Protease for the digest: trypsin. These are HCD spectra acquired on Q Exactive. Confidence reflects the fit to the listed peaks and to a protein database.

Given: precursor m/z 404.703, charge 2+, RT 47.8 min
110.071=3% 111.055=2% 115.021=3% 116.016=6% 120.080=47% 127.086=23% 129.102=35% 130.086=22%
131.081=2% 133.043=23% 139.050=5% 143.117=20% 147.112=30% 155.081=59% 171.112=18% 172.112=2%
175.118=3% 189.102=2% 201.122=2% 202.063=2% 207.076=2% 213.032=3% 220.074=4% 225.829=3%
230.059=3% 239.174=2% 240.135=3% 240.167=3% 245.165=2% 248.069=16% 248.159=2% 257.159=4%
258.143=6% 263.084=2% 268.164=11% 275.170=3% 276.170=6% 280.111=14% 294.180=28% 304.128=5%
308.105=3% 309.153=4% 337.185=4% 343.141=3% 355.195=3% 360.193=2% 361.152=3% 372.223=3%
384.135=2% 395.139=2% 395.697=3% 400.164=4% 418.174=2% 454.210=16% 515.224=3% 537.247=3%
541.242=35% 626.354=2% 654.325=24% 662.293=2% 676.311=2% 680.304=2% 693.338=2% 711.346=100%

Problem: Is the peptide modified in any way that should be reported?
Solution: Yep: carbamidomethylation on C5.

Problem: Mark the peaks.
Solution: y1 +K at 147.112, y2 +F at 294.180, y3 +C(cam) at 454.210, y4 +S at 541.242, y5 +L at 654.325, y6 +G at 711.346, b2 +PG at 155.081, b3 +L at 268.164, b4 +S at 355.195, b5 +C(cam) at 515.224, b6 +F at 662.293, y1-H2O at 129.102, y1-NH3 at 130.086, y2-H2O at 276.170, y6-H2O at 693.338, b4-H2O at 337.185, a2 at 127.086, a3 at 240.167, parent-H2O²⁺ at 395.697, int. GL-CO at 143.117, int. GL at 171.112, int. LS at 201.122, int. SC(cam)-CO at 220.074, int. SC(cam)-H2O at 230.059, int. GLS-H2O at 240.135, int. SC(cam) at 248.069, int. GLS at 258.143, int. C(cam)F-CO at 280.111, int. C(cam)F at 308.105, int. LSC(cam)-H2O at 343.141, int. LSC(cam) at 361.152, int. SC(cam)F at 395.139, int. GLSC(cam) at 418.174, imm F at 120.080, imm C(cam) at 133.043

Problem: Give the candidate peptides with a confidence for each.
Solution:
1. PGLSC(cam)FK 99%

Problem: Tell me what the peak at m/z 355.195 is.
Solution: Ion b4 is the peak at m/z 355.195: the first 4 residues (PGLS), charge 1+.